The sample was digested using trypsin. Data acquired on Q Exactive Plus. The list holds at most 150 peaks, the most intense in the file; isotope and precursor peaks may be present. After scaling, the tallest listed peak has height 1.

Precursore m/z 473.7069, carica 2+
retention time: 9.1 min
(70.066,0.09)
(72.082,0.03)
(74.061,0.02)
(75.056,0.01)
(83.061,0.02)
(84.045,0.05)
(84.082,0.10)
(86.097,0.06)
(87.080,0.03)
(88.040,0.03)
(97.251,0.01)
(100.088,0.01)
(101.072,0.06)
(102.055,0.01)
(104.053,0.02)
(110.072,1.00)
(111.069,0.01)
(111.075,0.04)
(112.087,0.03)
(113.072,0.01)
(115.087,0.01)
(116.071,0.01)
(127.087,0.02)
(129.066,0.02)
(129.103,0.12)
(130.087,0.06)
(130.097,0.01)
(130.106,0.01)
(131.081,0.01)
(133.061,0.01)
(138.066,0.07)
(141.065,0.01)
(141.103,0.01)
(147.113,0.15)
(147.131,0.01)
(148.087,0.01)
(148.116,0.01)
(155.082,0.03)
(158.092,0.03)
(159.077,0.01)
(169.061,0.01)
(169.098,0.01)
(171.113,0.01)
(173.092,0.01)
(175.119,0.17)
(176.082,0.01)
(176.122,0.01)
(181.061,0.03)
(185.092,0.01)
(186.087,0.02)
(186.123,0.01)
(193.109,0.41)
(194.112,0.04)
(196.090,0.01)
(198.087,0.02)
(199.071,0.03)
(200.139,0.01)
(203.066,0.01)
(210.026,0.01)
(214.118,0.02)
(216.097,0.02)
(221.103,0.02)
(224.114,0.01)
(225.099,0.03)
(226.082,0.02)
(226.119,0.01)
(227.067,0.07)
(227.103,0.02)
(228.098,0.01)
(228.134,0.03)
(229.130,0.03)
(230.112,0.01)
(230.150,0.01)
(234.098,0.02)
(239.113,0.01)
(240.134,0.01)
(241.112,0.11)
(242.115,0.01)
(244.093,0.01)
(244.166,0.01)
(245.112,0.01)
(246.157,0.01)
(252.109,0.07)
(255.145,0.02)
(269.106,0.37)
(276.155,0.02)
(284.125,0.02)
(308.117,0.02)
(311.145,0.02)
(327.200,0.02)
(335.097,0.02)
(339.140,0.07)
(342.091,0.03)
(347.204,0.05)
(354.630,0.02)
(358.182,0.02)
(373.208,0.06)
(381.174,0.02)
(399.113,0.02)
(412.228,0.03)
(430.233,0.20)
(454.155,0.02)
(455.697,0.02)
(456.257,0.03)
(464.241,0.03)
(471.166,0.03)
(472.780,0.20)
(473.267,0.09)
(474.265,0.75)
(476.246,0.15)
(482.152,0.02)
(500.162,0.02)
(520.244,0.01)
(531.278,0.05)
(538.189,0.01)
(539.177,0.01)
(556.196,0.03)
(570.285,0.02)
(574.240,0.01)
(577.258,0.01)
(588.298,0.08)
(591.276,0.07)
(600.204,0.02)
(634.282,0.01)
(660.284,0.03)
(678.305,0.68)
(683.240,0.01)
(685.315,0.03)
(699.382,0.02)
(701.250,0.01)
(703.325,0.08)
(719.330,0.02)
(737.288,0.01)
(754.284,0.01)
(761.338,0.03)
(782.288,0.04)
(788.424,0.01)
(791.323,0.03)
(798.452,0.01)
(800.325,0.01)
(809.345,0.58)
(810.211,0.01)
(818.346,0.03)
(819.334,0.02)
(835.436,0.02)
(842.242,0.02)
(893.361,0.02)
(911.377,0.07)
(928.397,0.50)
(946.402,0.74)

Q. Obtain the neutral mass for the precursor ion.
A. 945.399 Da, calculated as (m/z − 1.00728) × 2.

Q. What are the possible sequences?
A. {"HMSDETAR": "99%"}

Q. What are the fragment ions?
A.
| m/z | ion |
|---|---|
| 74.061 | T immonium |
| 84.045 | E-H2O immonium |
| 88.040 | D immonium |
| 102.055 | E immonium |
| 104.053 | M immonium |
| 110.072 | H immonium |
| 111.075 | H immonium iso1 |
| 112.087 | R-NH3 immonium |
| 155.082 | int. TA-H2O |
| 158.092 | y1-NH3 |
| 173.092 | int. TA |
| 175.119 | y1 |
| 176.122 | y1 iso1 |
| 203.066 | int. SD |
| 229.130 | y2-NH3 |
| 230.112 | y4-NH3 2+ |
| 241.112 | a2 |
| 242.115 | a2 iso1 |
| 246.157 | y2 |
| 269.106 | b2 |
| 347.204 | y3 |
| 471.166 | b4 |
| 476.246 | y4 |
| 591.276 | y5 |
| 600.204 | b5 |
| 678.305 | y6 |
| 683.240 | b6-H2O |
| 701.250 | b6 |
| 754.284 | b7-H2O |
| 809.345 | y7 |
| 946.402 | prec |